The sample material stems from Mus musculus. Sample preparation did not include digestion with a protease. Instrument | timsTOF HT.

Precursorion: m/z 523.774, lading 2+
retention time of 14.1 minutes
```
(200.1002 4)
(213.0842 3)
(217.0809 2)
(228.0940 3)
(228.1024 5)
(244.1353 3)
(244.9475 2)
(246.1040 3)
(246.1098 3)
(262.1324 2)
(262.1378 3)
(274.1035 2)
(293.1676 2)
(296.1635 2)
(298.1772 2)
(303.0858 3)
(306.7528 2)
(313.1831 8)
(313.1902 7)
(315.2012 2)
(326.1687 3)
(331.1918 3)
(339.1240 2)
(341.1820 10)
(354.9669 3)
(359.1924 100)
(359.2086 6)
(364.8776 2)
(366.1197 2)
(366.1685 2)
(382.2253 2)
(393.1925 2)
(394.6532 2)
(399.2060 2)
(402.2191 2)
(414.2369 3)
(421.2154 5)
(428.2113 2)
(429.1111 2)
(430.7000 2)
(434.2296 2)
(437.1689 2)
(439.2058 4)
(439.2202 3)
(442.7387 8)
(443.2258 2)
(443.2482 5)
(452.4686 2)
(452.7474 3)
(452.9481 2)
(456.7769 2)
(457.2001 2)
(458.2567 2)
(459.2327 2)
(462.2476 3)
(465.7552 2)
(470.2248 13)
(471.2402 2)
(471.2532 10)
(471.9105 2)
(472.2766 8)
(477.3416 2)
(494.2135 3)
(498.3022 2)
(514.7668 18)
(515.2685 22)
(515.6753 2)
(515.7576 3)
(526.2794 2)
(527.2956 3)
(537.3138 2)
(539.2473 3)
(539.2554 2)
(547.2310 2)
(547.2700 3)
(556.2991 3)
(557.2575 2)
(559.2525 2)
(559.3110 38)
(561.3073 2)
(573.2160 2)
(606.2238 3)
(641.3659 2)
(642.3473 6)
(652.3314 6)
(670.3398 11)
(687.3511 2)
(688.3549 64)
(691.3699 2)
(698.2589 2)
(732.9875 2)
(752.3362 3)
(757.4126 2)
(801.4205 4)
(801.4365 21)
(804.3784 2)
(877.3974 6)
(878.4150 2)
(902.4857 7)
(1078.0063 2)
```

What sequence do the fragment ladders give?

The precursor ion (m/z 523.774, charge 2+) has a neutral mass of 1045.533 Da.

y series read C-terminus first; origin at water plus a proton (19.018):
y2 262.1378: +243.1200 = a mass that would fit D + K, or G + W, or R + S
y4 472.2766: +210.1388 = a mass that would fit L/I + P
y5 559.3110: +87.0344 = S
y7 801.4365: +242.1255 = a mass that would fit E + L/I, or K + N
y8 902.4857: +101.0492 = T
What remains between the final y ion and the whole peptide (MH+)? 144.06 = a mass that would fit G + S

b-ion ladder, read starting at the N-terminus, from a single proton (1.007):
b? 246.1098: +245.1025 = a mass that would fit M + N
b? 359.1924: +113.0826 = L/I
b? 688.3549: +329.1625 = an unassigned stretch
Delta mass, final b ion to full peptide (MH+ minus water): 340.18 = an unassigned stretch

Across the two ladders, b 359.1924 to the complement of y 559.3110: 129.04 = E
Across the two ladders, b 688.3549 to the complement of y 472.2766: 113.08 = L/I
Across the two ladders, b 688.3549 to the complement of y 262.1378: 97.06 = P

Combined: {144.06}TLESLP{243.1200}. These steps give only the mass of each gap. L stands for leucine or isoleucine, which have the same mass.

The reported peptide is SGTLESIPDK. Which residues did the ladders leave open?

144.06: SG, 144.053 by calculation
243.1200: DK, 243.122 by calculation
Total: 1045.529 Da calculated, 1045.533 Da from the precursor.

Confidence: 0.99
Peak assignments: 217.0809 (internal ES), 228.0940 (b3-H2O), 246.1098 (b3), 262.1378 (y2), 298.1772 (internal SIP), 341.1820 (b4-H2O), 359.1924 (b4), 442.7387 (y8-H2O++), 443.2258 (y8-NH3++), 443.2482 (internal LESI), 470.2248 (b5-H2O), 471.2532 (y9-H2O++), 472.2766 (y4), 514.7668 (prec-H2O++), 515.2685 (prec-NH3++), 557.2575 (b6-H2O), 559.3110 (y5), 670.3398 (b7-H2O), 688.3549 (b7), 801.4365 (y7), 902.4857 (y8)